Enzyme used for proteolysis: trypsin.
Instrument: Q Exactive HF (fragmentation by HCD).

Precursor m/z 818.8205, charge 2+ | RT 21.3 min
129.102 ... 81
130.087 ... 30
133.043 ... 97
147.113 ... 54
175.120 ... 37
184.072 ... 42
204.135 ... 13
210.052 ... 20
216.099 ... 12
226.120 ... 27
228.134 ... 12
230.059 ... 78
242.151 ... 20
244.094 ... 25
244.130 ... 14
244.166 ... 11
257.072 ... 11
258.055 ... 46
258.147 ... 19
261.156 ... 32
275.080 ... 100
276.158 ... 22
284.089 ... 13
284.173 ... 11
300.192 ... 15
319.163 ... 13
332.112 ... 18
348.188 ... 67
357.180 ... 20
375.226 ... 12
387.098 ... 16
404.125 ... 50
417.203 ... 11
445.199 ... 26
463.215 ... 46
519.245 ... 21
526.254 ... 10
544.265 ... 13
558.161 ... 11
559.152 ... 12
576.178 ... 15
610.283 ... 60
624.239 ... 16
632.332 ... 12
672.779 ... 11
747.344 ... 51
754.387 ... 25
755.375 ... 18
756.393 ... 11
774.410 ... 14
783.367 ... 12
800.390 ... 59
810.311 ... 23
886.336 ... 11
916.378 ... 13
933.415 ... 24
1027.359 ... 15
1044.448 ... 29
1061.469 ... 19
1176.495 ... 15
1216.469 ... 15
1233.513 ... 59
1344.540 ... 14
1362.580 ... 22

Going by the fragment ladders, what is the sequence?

Neutral mass 1635.626 Da (precursor m/z 818.8205, 2+).

From a start of water plus a proton (19.018), the y ions read from the C-terminal end:
y1 147.113: +128.095 = K
y2 261.156: +114.043 = N
y3 348.188: +87.032 = S
y4 463.215: +115.027 = D
y5 610.283: +147.068 = F
y6 747.344: +137.061 = H
y? 933.415: +186.071 = a gap (could be W, or A + D, or E + G, in either order)
y? 1061.469: +128.054 = Q
y? 1176.495: +115.026 = D
y? 1233.513: +57.018 = G
Going from the last y ion to the whole peptide (MH+): 403.12 = a gap of unknown composition

The b series goes from the N-terminus, and its starting value is a proton (1.007):
b2 275.080: +274.073 = a gap (could be C(+57.02) + N, in either order)
b3 404.125: +129.045 = E
b5 576.178: +172.053 = a gap (could be D + G, in either order)
b? 1027.359: +451.181 = a gap of unknown composition

From these steps alone: <274.073>EGDQ<186.071>HFDSNK.

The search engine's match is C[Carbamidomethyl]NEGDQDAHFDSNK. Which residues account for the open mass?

C[Carbamidomethyl]N weighs 274.074, for the gap of 274.073.
DA weighs 186.064, for the gap of 186.071.
Peptide mass: 1635.622 Da (calculated).

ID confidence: 99%
Fragment annotation:
y1-H2O: 129.102
y1-NH3: 130.087
a1: 133.043
y1: 147.113
internal NE-CO: 216.099
internal NE: 244.094
y2-NH3: 244.130
b2-H2O: 257.072
b2-NH3: 258.055
y2: 261.156
b2: 275.080
y3: 348.188
b3-NH3: 387.098
b3: 404.125
y4-H2O: 445.199
y4: 463.215
b5-H2O: 558.161
b5-NH3: 559.152
b5: 576.178
y5: 610.283
y12-H2O(2+): 672.779
y6: 747.344
precursor-NH3(2+): 810.311
y8-NH3: 916.378
y8: 933.415
b9: 1027.359
y9-NH3: 1044.448
y9: 1061.469
y10: 1176.495
y11: 1233.513
y12-H2O: 1344.540
y12: 1362.580